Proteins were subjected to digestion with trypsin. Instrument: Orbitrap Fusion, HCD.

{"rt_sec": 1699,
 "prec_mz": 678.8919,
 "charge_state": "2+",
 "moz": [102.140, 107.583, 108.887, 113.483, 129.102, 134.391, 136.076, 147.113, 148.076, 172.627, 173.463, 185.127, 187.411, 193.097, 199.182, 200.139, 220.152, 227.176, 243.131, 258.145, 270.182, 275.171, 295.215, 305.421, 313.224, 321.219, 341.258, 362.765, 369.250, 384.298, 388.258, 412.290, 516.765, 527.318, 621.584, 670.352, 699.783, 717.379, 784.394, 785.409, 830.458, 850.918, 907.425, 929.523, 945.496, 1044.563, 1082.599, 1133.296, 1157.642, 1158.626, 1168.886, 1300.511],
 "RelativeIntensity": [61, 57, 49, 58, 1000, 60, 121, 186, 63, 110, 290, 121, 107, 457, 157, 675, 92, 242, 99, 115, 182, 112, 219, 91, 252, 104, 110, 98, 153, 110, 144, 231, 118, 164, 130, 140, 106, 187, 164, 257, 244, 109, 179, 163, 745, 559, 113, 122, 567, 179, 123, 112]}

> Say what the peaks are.
  147.11 y1
  275.17 y2
  388.26 y3
  717.38 y6
  830.46 y7
  945.50 y8
  1044.56 y9
  1157.64 y10
  200.14 b2
  313.22 b3
  412.29 b4
  527.32 b5
  1082.60 b10
  129.10 y1-18
  258.15 y2-17
  295.22 b3-18
  384.30 a4
  185.13 internal AL

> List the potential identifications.
AKLVDLEEALQK, confident, 99%

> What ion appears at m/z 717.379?
The ion at m/z 717.379 is y6, corresponding to the last 6 residues (EEALQK), charge 1+.

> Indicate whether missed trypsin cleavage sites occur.
It contains 1, located after K2.